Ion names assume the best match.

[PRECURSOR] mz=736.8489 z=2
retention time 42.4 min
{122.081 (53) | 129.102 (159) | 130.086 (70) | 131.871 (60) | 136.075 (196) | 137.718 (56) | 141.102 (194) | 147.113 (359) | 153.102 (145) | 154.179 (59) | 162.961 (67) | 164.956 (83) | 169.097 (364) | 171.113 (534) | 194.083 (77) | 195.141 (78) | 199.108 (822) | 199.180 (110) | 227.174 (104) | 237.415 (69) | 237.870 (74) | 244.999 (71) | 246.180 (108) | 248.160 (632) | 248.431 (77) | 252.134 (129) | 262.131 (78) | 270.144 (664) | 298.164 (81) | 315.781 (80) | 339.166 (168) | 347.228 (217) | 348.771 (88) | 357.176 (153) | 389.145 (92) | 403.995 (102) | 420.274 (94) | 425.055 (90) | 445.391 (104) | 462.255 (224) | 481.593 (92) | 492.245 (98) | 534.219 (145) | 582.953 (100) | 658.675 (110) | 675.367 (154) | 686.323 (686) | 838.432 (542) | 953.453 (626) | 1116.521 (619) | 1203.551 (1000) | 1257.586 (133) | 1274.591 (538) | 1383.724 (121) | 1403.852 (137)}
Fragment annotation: 147.11 = y1 | 248.16 = y2 | 347.23 = y3 | 462.26 = y4 | 675.37 = y6 | 838.43 = y7 | 953.45 = y8 | 1116.52 = y9 | 1203.55 = y10 | 1274.59 = y11 | 686.32 = y12++ | 199.11 = b2 | 270.14 = b3 | 357.18 = b4 | 129.10 = y1-H2O | 130.09 = y1-NH3 | 252.13 = b3-H2O | 339.17 = b4-H2O | 171.11 = a2 | 141.10 = internal PA-CO | 169.10 = internal PA | 534.22 = internal PASYD | 136.08 = imm(Y)
Assignment: TPASYDYNVDVTK - firm, 99%
Modified residues: none | Calculated mass: 1471.6831 Da | Matched intensity: 76% | Cleavages seen: 11 of 12 | From protein: Fructose-1,6-bisphosphate aldolase (THSYN_04835, A0A2K8U429) | Position in protein: 114-126 | Protein's organism: Candidatus Thiodictyon | Order taken from the database: N8-V9

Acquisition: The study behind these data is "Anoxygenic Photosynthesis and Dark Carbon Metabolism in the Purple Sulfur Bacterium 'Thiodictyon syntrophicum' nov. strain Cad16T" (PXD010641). Sample organism: Candidatus Thiodictyon syntrophicum str. Cad16. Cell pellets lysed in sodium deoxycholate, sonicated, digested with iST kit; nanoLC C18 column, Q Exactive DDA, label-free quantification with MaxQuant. The sample: strain: Cad16T; genome: GCA_002813775.1; material: cells from in situ dialysis bag culture; medium: autotrophic Pfennig's medium II; setting: Lake Cadagno chemocline, in situ. The enzyme used for digestion was trypsin. The peptide ions were fragmented by HCD; the mass spectrometer was Q Exactive.